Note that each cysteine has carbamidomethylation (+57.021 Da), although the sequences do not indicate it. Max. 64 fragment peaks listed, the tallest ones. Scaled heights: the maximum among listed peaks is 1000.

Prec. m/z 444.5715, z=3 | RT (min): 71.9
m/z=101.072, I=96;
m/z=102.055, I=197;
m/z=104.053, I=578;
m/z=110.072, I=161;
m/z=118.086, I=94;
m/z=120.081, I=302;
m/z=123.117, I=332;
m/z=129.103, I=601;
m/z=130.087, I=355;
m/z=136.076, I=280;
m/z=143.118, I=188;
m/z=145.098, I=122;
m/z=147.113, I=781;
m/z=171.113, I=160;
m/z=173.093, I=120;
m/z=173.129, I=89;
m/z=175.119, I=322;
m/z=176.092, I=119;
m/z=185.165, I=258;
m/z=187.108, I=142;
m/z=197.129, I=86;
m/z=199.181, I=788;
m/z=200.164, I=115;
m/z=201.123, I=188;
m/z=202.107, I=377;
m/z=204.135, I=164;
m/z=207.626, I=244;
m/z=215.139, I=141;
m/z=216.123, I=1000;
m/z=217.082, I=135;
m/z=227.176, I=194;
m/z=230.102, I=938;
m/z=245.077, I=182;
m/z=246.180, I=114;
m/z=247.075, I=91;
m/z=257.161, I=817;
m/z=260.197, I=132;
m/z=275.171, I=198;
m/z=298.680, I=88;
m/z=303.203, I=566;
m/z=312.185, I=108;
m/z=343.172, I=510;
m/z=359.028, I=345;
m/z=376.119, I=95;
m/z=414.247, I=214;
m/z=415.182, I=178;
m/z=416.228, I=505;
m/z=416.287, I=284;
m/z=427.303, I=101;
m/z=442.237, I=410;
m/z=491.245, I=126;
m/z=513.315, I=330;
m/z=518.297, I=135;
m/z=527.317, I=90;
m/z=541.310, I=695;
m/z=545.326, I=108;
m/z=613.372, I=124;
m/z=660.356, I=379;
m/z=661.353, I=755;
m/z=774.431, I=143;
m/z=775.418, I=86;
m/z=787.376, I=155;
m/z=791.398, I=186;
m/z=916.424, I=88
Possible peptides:
  ADRVVMDEIGVK: confident
Calculated mass: 1330.6915 Da
Explained intensity: 38%
Bond coverage: 9 of 11
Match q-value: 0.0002
Protein's organism: Caenorhabditis elegans
Precursor neutral mass: 1330.693 Da
Order not fixed by the main ion series: A1-R3
Peak identities:
- 147.113: y1
- 541.310: b5
- 129.103: y1-H2O
- 104.053: imm M
- 303.203: y3
- 343.172: b3
- 442.237: b4
- 660.356: y6
- 130.087: y1-NH3
- 513.315: a5
- 416.287: y4
- 414.247: a4
- 102.055: imm E
- 791.398: y7
- 415.182: internal-DEIG
- 787.376: b7
- 246.180: y2
- 545.326: y5
- 376.119: internal-MDE
- 527.317: y5-H2O
- 916.424: b8

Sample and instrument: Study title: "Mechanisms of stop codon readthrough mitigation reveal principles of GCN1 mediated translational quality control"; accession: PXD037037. Organisms in this study: Caenorhabditis elegans and Homo sapiens. The proteins were cleaved with trypsin. Fragmentation by HCD; spectra measured on Q Exactive HF.